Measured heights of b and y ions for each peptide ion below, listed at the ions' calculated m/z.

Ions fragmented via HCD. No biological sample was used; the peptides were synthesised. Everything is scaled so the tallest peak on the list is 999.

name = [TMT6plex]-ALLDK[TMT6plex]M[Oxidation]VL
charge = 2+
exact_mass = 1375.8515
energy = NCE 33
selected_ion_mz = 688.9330
peak      Peak m/z  Abund     assignment
1         231.1703  40        y2
2         301.2073  480       b1
3         414.2914  410       b2
4         500.3338  300       b5++
5         527.3754  250       b3
6         573.8515  450       b6++
7         623.3857  819       b7++
8         642.4024  999       b4
9         735.4636  440       y4
10        850.4905  130       y5
11        963.5746  110       y6
12        1076.6587 90        y7

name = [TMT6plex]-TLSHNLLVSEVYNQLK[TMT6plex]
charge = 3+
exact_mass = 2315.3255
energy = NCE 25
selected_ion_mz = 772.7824
peak      Peak m/z  Abund     assignment
1         334.7001  30        b4++
2         366.2343  30        y4++
3         376.2757  490       y1
4         391.7216  390       b5++
5         447.7660  60        y5++
6         448.2636  959       b6++
7         489.3598  450       y2
8         497.3002  20        y6++
9         504.8056  999       b7++
10        531.3340  20        b3
11        554.3398  749       b8++
12        597.8558  180       b9++
13        605.3375  20        y8++
14        617.4184  240       y3
15        654.8717  30        y9++
16        662.3771  759       b10++
17        668.3929  50        b4
18        711.9113  739       b11++
19        731.4613  480       y4
20        782.4358  30        b5
21        793.4430  190       b12++
22        850.4645  150       b13++
23        893.5067  30        y13++
24        894.5247  709       y5
25        895.5199  360       b6
26        914.4938  300       b14++
27        971.0358  120       b15++
28        993.5930  220       y6
29        1008.6039 80        b7
30        1107.6724 100       b8
31        1122.6356 100       y7
32        1194.7043 20        b9
33        1209.6677 330       y8
34        1308.7361 140       y9
35        1323.7469 30        b10
36        1421.8202 50        y10
37        1422.8154 70        b11
38        1585.8788 10        b12

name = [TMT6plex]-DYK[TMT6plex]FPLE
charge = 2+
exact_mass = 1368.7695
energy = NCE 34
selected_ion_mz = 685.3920
peak      Peak m/z  Abund     assignment
1         148.0604  20        y1
2         261.1445  70        y2
3         345.1971  460       b1
4         358.1973  220       y3
5         505.2657  70        y4
6         506.7970  999       b4++
7         508.2605  110       b2
8         555.3234  280       b5++
9         611.8654  569       b6++
10        862.5236  40        y5
11        865.5184  60        b3
12        1012.5868 60        b4
13        1025.5869 100       y6

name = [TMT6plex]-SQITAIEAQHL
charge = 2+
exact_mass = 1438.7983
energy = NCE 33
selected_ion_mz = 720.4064
peak      Peak m/z  Abund     assignment
1         269.1608  999       y2
2         317.2022  60        b1
3         397.2194  80        y3
4         445.2608  70        b2
5         468.2565  70        y4
6         558.3448  120       b3
7         597.2991  50        y5
8         654.8591  519       b10++
9         659.3926  120       b4
10        730.4297  500       b5
11        843.5137  350       b6
12        972.5563  350       b7
13        1043.5934 430       b8
14        1171.6520 659       b9

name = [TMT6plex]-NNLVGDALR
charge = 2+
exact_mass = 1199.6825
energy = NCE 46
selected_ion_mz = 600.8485
peak      Peak m/z  Abund     assignment
1         175.1190  999       y1
2         288.2030  80        y2
3         344.2131  340       b1
4         359.2401  759       y3
5         458.2561  839       b2
6         474.2671  40        y4
7         531.2885  80        y5
8         571.3401  490       b3
9         630.3569  70        y6
10        670.4086  120       b4
11        727.4300  60        b5
12        743.4410  40        y7
13        842.4570  380       b6
14        857.4839  30        y8
15        913.4941  30        b7

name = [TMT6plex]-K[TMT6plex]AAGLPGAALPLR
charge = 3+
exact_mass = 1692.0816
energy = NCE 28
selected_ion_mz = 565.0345
peak      Peak m/z  Abund     assignment
1         175.1190  160       y1
2         288.2030  10        y2
3         294.2177  60        b1++
4         329.7362  70        b2++
5         365.2548  140       b3++
6         385.2558  60        y3
7         393.7655  160       b4++
8         397.7478  320       y8++
9         450.3076  999       b5++
10        454.2898  20        y9++
11        498.3398  20        y4
12        498.8340  40        b6++
13        527.3447  40        b7++
14        553.8376  10        y12++
15        562.8632  60        b8++
16        569.3770  30        y5
17        598.3818  200       b9++
18        640.4141  20        y6
19        654.9238  190       b10++
20        697.4355  50        y7
21        759.9922  30        b12++
22        786.5238  20        b4
23        794.4883  280       y8
24        899.6078  100       b5
25        964.5938  20        y10
26        1035.6310 10        y11
27        1106.6681 10        y12